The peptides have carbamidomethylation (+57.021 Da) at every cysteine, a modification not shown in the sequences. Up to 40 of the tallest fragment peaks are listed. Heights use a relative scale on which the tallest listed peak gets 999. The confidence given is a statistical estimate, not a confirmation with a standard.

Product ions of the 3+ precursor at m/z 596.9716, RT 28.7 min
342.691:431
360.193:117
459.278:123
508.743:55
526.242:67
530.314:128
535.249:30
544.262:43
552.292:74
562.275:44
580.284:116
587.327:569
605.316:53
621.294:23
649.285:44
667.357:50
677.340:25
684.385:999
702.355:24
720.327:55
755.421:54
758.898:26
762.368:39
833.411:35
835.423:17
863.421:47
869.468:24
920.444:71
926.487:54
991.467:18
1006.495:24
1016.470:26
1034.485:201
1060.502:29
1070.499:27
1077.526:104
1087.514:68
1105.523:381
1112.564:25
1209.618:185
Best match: TPPRGTGASTWPYQNR (confidence 0.75)
Peak labels:
* 1105.523 = y9-NH3
* 1034.485 = y8-NH3
* 1209.618 = b12
* 580.284 = y4
* 526.242 = y8^2+
* 926.487 = b10
* 605.316 = b12^2+
* 667.357 = b7
* 863.421 = y6
* 562.275 = y4-H2O
* 1112.564 = b11
* 677.340 = y5
* 835.423 = y15-H2O^2+

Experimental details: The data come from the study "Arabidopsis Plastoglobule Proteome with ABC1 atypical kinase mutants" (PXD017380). Source organism: Arabidopsis thaliana. Sample details: strain: Col-0; time: 2.5 weeks growth; medium: soil, 16 hour photoperiod. The protease here was trypsin. Measured on Q Exactive.